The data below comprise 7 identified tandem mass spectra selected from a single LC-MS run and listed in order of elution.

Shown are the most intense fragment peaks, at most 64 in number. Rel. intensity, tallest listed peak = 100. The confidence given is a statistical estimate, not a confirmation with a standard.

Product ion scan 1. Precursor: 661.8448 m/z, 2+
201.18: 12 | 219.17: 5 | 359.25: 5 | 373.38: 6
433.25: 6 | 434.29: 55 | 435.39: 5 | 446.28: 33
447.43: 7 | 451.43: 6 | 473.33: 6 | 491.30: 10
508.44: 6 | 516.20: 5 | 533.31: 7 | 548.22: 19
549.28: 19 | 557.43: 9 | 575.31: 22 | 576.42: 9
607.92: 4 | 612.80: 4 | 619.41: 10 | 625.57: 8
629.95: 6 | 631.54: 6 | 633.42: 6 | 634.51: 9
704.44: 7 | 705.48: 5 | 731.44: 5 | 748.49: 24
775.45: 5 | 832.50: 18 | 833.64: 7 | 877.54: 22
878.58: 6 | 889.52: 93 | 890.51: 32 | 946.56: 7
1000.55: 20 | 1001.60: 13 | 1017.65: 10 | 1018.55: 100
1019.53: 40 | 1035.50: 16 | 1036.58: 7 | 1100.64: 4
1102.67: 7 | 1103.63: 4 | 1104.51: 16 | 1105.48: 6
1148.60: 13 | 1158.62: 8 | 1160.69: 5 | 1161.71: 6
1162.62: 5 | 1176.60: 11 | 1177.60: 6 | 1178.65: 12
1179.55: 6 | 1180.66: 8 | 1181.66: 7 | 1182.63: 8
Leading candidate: (+304.21)-EGGAEESAIR
Confidence in the match: very strong
Modified residues: an iTRAQ 8-plex tag on the N-terminus
Elemental formula: C47[13C]7H91N16[15N]O21
Precursor neutral mass: 1321.675 Da
Peaks accounted for: 359.25 -> y3, 434.29 -> b1, 435.39 -> b1 isotope, 446.28 -> y4, 447.43 -> y4 isotope, 473.33 -> b2-H2O, 491.30 -> b2, 548.22 -> b3, 557.43 -> y5-H2O, 575.31 -> y5, 576.42 -> y5 isotope, 619.41 -> b4, 704.44 -> y6, 748.49 -> b5, 775.45 -> y7, 832.50 -> y8, 833.64 -> y8 isotope, 877.54 -> b6, 878.58 -> b6 isotope, 889.52 -> y9, 890.51 -> y9 isotope, 946.56 -> b7-H2O, 1017.65 -> b8-H2O, 1035.50 -> b8, 1036.58 -> b8 isotope, 1148.60 -> b9

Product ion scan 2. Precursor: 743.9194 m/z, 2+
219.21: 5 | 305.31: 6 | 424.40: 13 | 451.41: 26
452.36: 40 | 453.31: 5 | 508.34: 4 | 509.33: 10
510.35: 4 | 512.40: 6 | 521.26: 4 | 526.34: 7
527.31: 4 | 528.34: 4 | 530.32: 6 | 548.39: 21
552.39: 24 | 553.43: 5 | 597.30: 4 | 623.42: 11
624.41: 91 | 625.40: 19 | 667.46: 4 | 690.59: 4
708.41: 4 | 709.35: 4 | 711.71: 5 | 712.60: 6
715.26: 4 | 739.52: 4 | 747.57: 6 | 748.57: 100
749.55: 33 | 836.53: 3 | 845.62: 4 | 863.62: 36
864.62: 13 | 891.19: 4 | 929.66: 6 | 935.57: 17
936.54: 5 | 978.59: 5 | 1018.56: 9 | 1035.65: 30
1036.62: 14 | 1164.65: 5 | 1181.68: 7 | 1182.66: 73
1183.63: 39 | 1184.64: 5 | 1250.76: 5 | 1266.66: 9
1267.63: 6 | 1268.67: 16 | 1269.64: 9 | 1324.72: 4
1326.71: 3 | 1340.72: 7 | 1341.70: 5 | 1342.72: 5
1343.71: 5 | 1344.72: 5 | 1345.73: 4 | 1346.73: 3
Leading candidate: (+304.21)-FGDDPVTK(+304.21)
Confidence in the match: very strong
Modified residues: an iTRAQ 8-plex tag on the N-terminus and an iTRAQ 8-plex tag on K8
Elemental formula: C53[13C]14H107N15[15N]2O20
Precursor neutral mass: 1485.824 Da
Peaks accounted for: 424.40 -> a1, 451.41 -> y1, 452.36 -> b1, 453.31 -> b1 isotope, 509.33 -> b2, 510.35 -> b2 isotope, 552.39 -> y2, 553.43 -> y2 isotope, 624.41 -> b3, 625.40 -> b3 isotope, 739.52 -> b4, 748.57 -> y4, 749.55 -> y4 isotope, 836.53 -> b5, 845.62 -> y5-H2O, 863.62 -> y5, 864.62 -> y5 isotope, 935.57 -> b6, 936.54 -> b6 isotope, 978.59 -> y6, 1018.56 -> b7-H2O, 1035.65 -> y7, 1036.62 -> b7

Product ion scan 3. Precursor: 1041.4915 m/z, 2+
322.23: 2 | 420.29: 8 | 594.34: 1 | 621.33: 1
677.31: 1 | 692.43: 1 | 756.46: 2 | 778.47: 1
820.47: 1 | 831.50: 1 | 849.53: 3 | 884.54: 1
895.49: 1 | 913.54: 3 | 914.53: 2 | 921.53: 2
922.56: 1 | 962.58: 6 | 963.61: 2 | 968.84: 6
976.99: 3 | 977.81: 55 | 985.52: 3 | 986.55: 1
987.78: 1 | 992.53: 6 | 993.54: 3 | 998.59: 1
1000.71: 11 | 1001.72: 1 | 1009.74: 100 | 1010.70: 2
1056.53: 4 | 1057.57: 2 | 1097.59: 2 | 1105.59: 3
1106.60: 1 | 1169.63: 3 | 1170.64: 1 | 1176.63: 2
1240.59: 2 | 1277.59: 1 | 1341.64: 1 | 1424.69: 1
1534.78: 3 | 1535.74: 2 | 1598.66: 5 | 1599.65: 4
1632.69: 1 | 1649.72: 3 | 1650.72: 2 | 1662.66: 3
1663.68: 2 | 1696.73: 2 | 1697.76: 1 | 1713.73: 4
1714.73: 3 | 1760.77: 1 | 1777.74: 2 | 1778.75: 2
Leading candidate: (+304.21)-DSSM(+15.99)TAIATQASM(+15.99)EFR
Confidence in the match: strong
Modified residues: an iTRAQ 8-plex tag on the N-terminus, oxidation on M4 and oxidation on M13
Elemental formula: C78[13C]7H140N23[15N]O32S2
Precursor neutral mass: 2080.968 Da
Peaks accounted for: 322.23 -> y2, 420.29 -> b1, 895.49 -> b6-H2O, 913.54 -> b6, 914.53 -> b6 isotope, 985.52 -> y8, 986.55 -> y8 isotope, 1056.53 -> y9, 1057.57 -> y9 isotope, 1097.59 -> b8, 1169.63 -> y10, 1240.59 -> y11, 1662.66 -> y15, 1663.68 -> y15 isotope

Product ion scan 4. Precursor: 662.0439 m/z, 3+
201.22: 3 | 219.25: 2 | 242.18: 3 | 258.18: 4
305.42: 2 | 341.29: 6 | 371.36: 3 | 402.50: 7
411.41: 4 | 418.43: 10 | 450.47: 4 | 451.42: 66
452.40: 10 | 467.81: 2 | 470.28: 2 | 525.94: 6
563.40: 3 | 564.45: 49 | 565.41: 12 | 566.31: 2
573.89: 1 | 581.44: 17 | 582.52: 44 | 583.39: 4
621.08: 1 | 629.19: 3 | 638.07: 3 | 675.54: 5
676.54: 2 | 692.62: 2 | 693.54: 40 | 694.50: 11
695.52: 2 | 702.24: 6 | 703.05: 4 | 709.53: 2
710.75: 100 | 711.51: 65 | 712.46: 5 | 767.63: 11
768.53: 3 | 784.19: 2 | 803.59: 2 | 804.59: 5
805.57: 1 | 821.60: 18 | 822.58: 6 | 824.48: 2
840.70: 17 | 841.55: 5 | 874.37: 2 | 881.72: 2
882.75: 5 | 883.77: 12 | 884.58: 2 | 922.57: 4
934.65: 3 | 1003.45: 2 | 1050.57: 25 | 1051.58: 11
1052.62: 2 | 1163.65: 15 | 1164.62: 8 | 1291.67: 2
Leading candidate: (+304.21)-LYEPDQLQELK(+304.21)
Confidence in the match: very strong
Modified residues: an iTRAQ 8-plex tag on the N-terminus and an iTRAQ 8-plex tag on K11
Elemental formula: C76[13C]14H146N20[15N]2O27
Precursor neutral mass: 1983.110 Da
Peaks accounted for: 411.41 -> y4²⁺, 418.43 -> b1, 451.42 -> y1, 452.40 -> y1 isotope, 525.94 -> b6²⁺, 563.40 -> b2-H2O, 564.45 -> y2, 565.41 -> y2 isotope, 581.44 -> b2, 582.52 -> b7²⁺, 675.54 -> y3-H2O, 693.54 -> y3, 694.50 -> y3 isotope, 710.75 -> b9²⁺, 767.63 -> b10²⁺, 784.19 -> y10²⁺, 803.59 -> y4-H2O, 804.59 -> y4-NH3, 805.57 -> y4-NH3 isotope, 821.60 -> y4, 822.58 -> y4 isotope, 922.57 -> b5, 934.65 -> y5, 1050.57 -> b6, 1051.58 -> b6 isotope, 1163.65 -> b7, 1164.62 -> b7 isotope, 1291.67 -> b8

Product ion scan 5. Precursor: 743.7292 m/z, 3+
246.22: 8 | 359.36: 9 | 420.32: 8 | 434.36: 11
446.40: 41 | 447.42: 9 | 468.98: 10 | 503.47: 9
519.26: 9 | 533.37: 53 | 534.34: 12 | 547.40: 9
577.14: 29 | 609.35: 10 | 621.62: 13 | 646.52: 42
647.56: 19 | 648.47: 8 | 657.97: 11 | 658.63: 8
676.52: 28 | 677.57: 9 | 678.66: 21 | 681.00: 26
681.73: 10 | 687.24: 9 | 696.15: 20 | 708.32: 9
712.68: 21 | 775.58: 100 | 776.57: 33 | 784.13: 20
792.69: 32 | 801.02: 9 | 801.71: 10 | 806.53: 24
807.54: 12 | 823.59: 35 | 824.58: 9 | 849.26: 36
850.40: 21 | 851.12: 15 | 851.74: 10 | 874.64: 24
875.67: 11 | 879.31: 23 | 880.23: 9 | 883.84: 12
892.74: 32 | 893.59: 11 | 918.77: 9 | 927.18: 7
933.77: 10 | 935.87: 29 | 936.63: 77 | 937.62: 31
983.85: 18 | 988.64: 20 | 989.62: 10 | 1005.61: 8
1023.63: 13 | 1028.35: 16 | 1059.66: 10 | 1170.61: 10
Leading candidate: (+304.21)-ELEFLSM(+15.99)ANVELSSLAR
Confidence in the match: very strong
Modified residues: an iTRAQ 8-plex tag on the N-terminus and oxidation on M7
Elemental formula: C90[13C]7H161N24[15N]O32S
Precursor neutral mass: 2228.166 Da
Peaks accounted for: 246.22 -> y2, 359.36 -> y3, 434.36 -> b1, 446.40 -> y4, 447.42 -> y4 isotope, 533.37 -> y5, 534.34 -> y5 isotope, 547.40 -> b2, 621.62 -> b8²⁺, 646.52 -> y6, 676.52 -> b3, 677.57 -> b3 isotope, 678.66 -> b9²⁺, 775.58 -> y7, 776.57 -> y7 isotope, 792.69 -> b11²⁺, 823.59 -> b4, 824.58 -> b4 isotope, 849.26 -> b12²⁺, 874.64 -> y8, 875.67 -> y8 isotope, 892.74 -> b13²⁺, 927.18 -> b14-H2O²⁺, 936.63 -> b5, 937.62 -> b5 isotope, 983.85 -> b15-H2O²⁺, 988.64 -> y9, 989.62 -> y9 isotope, 1023.63 -> b6, 1028.35 -> b16²⁺, 1059.66 -> y10

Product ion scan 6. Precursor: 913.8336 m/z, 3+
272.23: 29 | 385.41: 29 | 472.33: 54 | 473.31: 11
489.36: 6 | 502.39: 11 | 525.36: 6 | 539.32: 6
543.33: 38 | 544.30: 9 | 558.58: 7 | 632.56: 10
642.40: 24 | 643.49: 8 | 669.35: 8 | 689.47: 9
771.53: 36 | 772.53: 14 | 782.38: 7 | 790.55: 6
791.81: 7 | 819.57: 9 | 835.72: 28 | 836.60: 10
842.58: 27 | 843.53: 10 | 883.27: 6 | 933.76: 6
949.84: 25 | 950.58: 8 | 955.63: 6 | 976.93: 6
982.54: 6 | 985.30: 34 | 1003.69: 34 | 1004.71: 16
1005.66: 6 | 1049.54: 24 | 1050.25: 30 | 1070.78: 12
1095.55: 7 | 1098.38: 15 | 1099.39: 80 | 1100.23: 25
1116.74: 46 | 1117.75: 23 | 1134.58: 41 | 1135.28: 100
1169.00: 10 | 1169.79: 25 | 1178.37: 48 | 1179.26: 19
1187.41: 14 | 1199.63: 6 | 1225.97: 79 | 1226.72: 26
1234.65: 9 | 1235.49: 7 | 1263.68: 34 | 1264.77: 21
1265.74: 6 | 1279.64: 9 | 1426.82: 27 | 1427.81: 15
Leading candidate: (+304.21)-ALSITNVLFYNEDLAEVASLPR
Confidence in the match: very strong
Modified residues: an iTRAQ 8-plex tag on the N-terminus
Elemental formula: C117[13C]7H199N30[15N]O38
Precursor neutral mass: 2738.479 Da
Peaks accounted for: 272.23 -> y2, 385.41 -> y3, 472.33 -> y4, 473.31 -> y4 isotope, 489.36 -> b2, 502.39 -> b7²⁺, 525.36 -> y5-H2O, 543.33 -> y5, 544.30 -> y5 isotope, 632.56 -> b9²⁺, 642.40 -> y6, 643.49 -> y6 isotope, 689.47 -> b4, 771.53 -> y7, 790.55 -> b5, 835.72 -> b12²⁺, 842.58 -> y8, 843.53 -> y8 isotope, 949.84 -> b14²⁺, 955.63 -> y9, 985.30 -> b15²⁺, 1003.69 -> b7, 1004.71 -> b7 isotope, 1049.54 -> b16²⁺, 1099.39 -> b17²⁺, 1116.74 -> b8, 1117.75 -> b8 isotope, 1134.58 -> b18²⁺, 1178.37 -> b19²⁺, 1199.63 -> y11, 1225.97 -> b20-H2O²⁺, 1234.65 -> b20²⁺, 1263.68 -> b9, 1264.77 -> b9 isotope, 1426.82 -> b10, 1427.81 -> b10 isotope

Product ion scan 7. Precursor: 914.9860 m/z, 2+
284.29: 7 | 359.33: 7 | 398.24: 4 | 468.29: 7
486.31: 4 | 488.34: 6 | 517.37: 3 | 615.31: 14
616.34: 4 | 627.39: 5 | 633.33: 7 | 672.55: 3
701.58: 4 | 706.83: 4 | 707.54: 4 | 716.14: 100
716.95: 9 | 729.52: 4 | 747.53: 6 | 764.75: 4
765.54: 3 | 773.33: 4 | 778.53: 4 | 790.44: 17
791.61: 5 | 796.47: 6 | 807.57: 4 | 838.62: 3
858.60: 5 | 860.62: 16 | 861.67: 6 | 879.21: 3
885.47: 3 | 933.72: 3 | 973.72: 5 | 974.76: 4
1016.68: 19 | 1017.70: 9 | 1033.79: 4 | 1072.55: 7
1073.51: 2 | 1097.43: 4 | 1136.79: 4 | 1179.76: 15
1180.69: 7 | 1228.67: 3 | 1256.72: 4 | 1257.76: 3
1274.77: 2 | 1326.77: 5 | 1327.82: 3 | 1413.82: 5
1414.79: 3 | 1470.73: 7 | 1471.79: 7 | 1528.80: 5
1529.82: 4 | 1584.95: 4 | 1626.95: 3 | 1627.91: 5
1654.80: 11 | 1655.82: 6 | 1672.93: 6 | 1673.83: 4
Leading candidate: (+42.01)-AAVDSFYLLYREIAR
Confidence in the match: very strong
Modified residues: acetylation on the N-terminus
Elemental formula: C85H129N21O24
Precursor neutral mass: 1827.957 Da
Peaks accounted for: 284.29 -> b3, 359.33 -> y3, 468.29 -> b5-H2O, 486.31 -> b5, 488.34 -> y4, 517.37 -> y8²⁺, 615.31 -> b6-H2O, 616.34 -> b6-H2O isotope, 627.39 -> y5-NH3, 633.33 -> b6, 672.55 -> y10²⁺, 716.14 -> y11²⁺, 778.53 -> b7-H2O, 790.44 -> y6-NH3, 791.61 -> y6-NH3 isotope, 796.47 -> b7, 807.57 -> y6, 858.60 -> y14²⁺, 1016.68 -> y8-NH3, 1017.70 -> y8-NH3 isotope, 1033.79 -> y8, 1179.76 -> y9-NH3, 1180.69 -> y9-NH3 isotope, 1326.77 -> y10-NH3, 1327.82 -> y10-NH3 isotope, 1413.82 -> y11-NH3, 1414.79 -> y11-NH3 isotope, 1470.73 -> b12, 1471.79 -> b12 isotope, 1528.80 -> y12-NH3, 1529.82 -> y12-NH3 isotope, 1627.91 -> y13-NH3, 1654.80 -> b14, 1655.82 -> b14 isotope

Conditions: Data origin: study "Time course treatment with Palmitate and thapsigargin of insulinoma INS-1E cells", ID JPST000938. The sample under study is from Rattus rattus. Conditions of this sample: material: INS-1E insulinoma cells; strain: INS-1E. The digestion used trypsin. MS/MS on LTQ Orbitrap Velos, fragmentation by CID. Fragment tolerance: 0.5 m/z.